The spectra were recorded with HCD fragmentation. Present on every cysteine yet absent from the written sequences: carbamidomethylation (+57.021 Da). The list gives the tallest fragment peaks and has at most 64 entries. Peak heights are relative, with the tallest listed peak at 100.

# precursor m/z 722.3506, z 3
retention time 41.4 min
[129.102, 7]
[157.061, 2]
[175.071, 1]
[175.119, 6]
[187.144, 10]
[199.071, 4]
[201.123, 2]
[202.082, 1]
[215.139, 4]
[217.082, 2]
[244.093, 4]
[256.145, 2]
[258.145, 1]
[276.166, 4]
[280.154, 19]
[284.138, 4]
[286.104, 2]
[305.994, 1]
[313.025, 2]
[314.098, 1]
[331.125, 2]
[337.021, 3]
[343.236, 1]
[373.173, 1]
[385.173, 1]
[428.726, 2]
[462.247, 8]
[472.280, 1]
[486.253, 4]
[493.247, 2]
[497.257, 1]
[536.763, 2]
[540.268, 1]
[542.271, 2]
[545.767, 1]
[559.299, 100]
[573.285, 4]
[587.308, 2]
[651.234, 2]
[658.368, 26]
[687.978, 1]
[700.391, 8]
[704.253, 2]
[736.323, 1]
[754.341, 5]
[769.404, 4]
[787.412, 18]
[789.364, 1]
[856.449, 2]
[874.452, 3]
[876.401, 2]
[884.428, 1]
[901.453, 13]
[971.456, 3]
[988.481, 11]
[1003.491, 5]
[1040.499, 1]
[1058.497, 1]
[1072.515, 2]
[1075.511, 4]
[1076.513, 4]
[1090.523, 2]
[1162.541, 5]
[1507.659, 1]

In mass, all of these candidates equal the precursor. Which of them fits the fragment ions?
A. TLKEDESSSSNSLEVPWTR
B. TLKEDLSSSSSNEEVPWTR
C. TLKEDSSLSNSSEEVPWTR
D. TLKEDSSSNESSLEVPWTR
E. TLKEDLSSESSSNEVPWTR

Answer E: TLKEDLSSESSSNEVPWTR.

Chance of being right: 0.99
Explained peaks:
ion	m/z
internal SS-H2O	157.061
internal SS	175.071
y1	175.119
a2	187.144
internal SE-H2O	199.071
internal LS	201.123
internal SN	202.082
b2	215.139
internal SE	217.082
internal NE	244.093
internal PW-CO	256.145
internal KE	258.145
y2	276.166
y4++	280.154
internal PW	284.138
internal SNE	331.125
b3	343.236
internal KED	373.173
b8-H2O++	428.726
y3	462.247
b4	472.280
internal LKED	486.253
b9-H2O++	493.247
b10-H2O++	536.763
y4-NH3	542.271
b10++	545.767
y4	559.299
b5	587.308
y5	658.368
b6	700.391
b14++	754.341
b7-H2O	769.404
b7	787.412
b8-H2O	856.449
b8	874.452
y7-NH3	884.428
y7	901.453
y8-NH3	971.456
y8	988.481
b9	1003.491
y9-NH3	1058.497
b10-H2O	1072.515
y9	1075.511
y9 M+1	1076.513
b10	1090.523
y10	1162.541
b14	1507.659